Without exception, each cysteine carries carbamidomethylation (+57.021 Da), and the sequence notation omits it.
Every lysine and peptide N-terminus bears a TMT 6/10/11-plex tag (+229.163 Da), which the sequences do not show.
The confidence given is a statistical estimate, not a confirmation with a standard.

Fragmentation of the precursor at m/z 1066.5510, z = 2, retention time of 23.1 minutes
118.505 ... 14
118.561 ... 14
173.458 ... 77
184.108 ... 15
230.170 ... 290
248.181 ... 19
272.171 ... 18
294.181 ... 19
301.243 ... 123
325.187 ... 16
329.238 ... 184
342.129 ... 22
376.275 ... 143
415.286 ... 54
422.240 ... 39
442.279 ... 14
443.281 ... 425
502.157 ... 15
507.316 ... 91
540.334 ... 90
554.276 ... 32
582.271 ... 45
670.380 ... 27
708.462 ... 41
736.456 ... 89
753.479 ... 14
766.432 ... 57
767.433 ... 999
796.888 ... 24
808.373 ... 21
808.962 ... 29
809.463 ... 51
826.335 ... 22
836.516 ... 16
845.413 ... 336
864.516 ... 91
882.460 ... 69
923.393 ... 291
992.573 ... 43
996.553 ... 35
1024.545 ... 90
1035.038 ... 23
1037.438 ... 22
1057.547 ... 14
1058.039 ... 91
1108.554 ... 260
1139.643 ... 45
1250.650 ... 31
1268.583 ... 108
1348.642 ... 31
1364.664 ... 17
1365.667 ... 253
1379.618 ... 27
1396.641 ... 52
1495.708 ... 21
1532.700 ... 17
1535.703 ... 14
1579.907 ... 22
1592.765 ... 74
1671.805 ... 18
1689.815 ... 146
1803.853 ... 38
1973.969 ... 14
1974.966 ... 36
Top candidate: VNPPVQCPEDPYMK 0.99
Modifications: only the fixed ones
Molecular formula: C89[13C]8H152N20[15N]2O27S2
Error: +1.3 ppm
Explained intensity: 83%
Bonds covered: 12 of 13
Organism: Homo sapiens
Observed mass: 2131.087 Da
Peak annotations: whole tag at 230.170 | int. PPV at 294.181 | a(1) at 301.243 | int. PVQ at 325.187 | b(1) at 329.238 | int. PED at 342.129 | y(1) at 376.275 | a(2) at 415.286 | int. PPVQ at 422.240 | b(2) at 443.281 | int. CPED at 502.157 | y(2) at 507.316 | b(3) at 540.334 | int. PPVQC at 582.271 | y(3) at 670.380 | a(5) at 708.462 | b(5) at 736.456 | y(4) at 767.433 | y(11)^2 at 796.888 | a(6) at 836.516 | y(12)^2 at 845.413 | b(6) at 864.516 | y(5) at 882.460 | a(7) at 996.553 | b(7) at 1024.545 | precursor-H2O^2 at 1057.547 | precursor-NH3^2 at 1058.039 | y(7) at 1108.554 | b(9) at 1250.650 | y(8) at 1268.583 | b(10)-NH3 at 1348.642 | b(10) at 1365.667 | y(9)-NH3 at 1379.618 | y(9) at 1396.641 | y(10) at 1495.708 | y(11) at 1592.765 | y(12)-H2O at 1671.805 | y(12) at 1689.815 | y(13) at 1803.853

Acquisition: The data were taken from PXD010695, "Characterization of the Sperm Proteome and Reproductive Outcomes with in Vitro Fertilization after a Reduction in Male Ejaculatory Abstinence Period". organism=Homo sapiens. The proteins underwent trypsin digestion. Tandem mass spectra were obtained on Orbitrap Fusion by means of HCD fragmentation.